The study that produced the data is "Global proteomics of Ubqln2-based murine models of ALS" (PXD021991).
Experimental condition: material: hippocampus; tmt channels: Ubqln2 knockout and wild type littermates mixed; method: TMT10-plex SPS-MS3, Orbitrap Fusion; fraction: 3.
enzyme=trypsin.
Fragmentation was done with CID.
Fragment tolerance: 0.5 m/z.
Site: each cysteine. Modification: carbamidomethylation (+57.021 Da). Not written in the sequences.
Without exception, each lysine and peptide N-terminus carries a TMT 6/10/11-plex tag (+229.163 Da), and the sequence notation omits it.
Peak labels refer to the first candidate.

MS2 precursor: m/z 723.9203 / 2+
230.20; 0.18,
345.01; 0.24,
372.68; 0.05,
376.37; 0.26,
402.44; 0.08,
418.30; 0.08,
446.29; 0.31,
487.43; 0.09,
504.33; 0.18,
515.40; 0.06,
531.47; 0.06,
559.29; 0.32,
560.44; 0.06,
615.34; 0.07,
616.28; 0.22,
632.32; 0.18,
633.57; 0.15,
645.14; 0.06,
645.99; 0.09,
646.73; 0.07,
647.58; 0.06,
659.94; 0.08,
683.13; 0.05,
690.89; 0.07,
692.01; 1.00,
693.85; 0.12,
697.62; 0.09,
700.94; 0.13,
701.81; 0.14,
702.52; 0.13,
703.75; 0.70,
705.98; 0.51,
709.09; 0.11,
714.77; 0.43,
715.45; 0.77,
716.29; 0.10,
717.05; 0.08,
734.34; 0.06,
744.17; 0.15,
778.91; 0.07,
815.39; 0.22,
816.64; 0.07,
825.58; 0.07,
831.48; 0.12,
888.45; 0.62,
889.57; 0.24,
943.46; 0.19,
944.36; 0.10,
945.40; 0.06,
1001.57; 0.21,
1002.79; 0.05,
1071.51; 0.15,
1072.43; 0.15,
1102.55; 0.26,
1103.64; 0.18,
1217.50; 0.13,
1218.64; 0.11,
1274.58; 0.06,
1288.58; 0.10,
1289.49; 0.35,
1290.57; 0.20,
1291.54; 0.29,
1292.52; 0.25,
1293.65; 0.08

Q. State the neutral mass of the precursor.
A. 1445.826 Da, found by subtracting 1.00728 from the m/z and multiplying the difference by 2.

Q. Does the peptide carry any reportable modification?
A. Nope.

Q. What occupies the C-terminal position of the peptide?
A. K (lysine).

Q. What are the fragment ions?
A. 345.01 b1 | 376.37 y1 | 418.30 a2 | 446.29 b2 | 504.33 y2 | 559.29 b3 | 560.44 b3 isotope | 615.34 y3-17 | 616.28 b4 | 632.32 y3 | 714.77 precursor-18^2 | 815.39 b6 | 831.48 y5 | 888.45 y6 | 889.57 y6 isotope | 943.46 b7 | 944.36 b7 isotope | 1001.57 y7 | 1071.51 b8 | 1102.55 y8 | 1103.64 y8 isotope

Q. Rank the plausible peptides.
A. DTLGQAQQK
Probability correct: 99%
Not ruled out: nothing close

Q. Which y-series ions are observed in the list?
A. y1, y2, y3, y5, y6, y7 and y8.